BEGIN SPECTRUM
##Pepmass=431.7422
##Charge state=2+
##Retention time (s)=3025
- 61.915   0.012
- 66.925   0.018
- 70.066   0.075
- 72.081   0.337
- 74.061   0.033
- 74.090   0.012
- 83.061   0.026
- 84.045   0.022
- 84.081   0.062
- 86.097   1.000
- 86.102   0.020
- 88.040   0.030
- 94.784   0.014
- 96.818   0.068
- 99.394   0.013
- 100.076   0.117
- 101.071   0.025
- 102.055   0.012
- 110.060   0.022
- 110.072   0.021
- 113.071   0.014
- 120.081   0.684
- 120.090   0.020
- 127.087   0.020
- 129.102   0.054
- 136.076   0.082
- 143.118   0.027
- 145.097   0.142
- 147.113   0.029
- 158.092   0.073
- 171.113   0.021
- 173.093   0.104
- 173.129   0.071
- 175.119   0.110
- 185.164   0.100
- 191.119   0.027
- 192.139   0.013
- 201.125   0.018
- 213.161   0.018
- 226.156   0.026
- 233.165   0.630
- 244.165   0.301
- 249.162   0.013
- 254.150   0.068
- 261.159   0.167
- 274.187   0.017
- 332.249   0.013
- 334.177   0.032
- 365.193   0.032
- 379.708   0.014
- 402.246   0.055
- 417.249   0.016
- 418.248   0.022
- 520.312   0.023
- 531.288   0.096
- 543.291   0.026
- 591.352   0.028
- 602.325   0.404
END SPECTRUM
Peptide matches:
* LFAEQVR	secure
Modifications: none; Molecular formula: C39H63N11O11; Explained intensity: 65%; Bond coverage: 5 of 6; Protein: Pyruvate dehydrogenase E1 component (aceE, P0AFG9); Protein positions: 807-813; Neutral mass: 861.470 Da
Peaks accounted for: 175.119 -> y1; 274.187 -> y2; 402.246 -> y3; 531.288 -> y4; 602.325 -> y5; 261.159 -> b2; 158.092 -> y1-NH3; 233.165 -> a2; 72.081 -> imm(V); 84.045 -> imm(E-H2O); 86.097 -> imm(L/I); 101.071 -> imm(Q); 102.055 -> imm(E); 120.081 -> imm(F)

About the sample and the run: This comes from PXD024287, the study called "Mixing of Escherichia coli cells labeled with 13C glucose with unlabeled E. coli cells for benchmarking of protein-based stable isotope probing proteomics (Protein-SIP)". The sample was sourced from Escherichia coli. The sample: strain: K-12; material: cell pellet; medium: M9 minimal medium with glucose. Digestion protease: trypsin. Setup: Q Exactive Plus, HCD.